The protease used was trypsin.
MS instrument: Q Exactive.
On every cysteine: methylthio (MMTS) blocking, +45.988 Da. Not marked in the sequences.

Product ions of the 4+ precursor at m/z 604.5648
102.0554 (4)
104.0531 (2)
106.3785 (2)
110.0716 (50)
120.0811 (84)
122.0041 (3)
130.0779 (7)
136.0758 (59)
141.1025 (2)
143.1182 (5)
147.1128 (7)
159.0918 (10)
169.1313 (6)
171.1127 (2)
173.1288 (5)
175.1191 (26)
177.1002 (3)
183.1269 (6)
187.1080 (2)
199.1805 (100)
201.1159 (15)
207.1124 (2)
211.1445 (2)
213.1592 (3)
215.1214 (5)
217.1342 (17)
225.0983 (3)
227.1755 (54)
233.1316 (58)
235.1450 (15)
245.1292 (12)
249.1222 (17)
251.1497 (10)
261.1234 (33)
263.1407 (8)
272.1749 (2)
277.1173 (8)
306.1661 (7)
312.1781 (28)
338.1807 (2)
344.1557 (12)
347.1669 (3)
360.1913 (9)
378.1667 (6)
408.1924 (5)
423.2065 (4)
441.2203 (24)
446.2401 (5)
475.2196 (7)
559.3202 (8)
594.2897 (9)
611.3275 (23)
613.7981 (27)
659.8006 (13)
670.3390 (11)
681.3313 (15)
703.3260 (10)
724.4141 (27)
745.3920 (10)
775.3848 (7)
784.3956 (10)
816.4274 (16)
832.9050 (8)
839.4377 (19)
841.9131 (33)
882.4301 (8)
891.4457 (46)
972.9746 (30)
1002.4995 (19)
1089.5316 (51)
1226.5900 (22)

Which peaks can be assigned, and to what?
- y1 +R, 175.1191
- y2 +H, 312.1781
- y3 +E, 441.2203
- y5 +GI, 611.3275
- y5^2, 306.1661
- y6 +L, 724.4141
- y7 +D, 839.4377
- y8 +Y, 1002.4995
- y9 +S, 1089.5316
- y10 +H, 1226.5900
- y10^2, 613.7981
- y11^2 +L, 670.3390
- y13^2 +LD, 784.3956
- y14^2 +D, 841.9131
- y15^2 +V, 891.4457
- y16^2 +Y, 972.9746
- y17^3 +P, 681.3313
- b2 +LI, 227.1755
- y3-18, 423.2065
- y13-18^2, 775.3848
- y14-18^2, 832.9050
- a2, 199.1805
- LG-28 internal, 143.1182
- LG internal, 171.1127
- FP-28 internal, 217.1342
- HS internal, 225.0983
- YV-28 internal, 235.1450
- FP internal, 245.1292
- LH internal, 251.1497
- PY internal, 261.1234
- YV internal, 263.1407
- LHS internal, 338.1807
- PYV internal, 360.1913
- YVD internal, 378.1667
- FPY internal, 408.1924
- PYVD internal, 475.2196
- PYVDLD internal, 703.3260
- imm. E, 102.0554
- imm. H, 110.0716
- imm. F, 120.0811
- imm. Y, 136.0758

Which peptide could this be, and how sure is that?
LIFPYVDLDLHSYDLGIEHR (99%)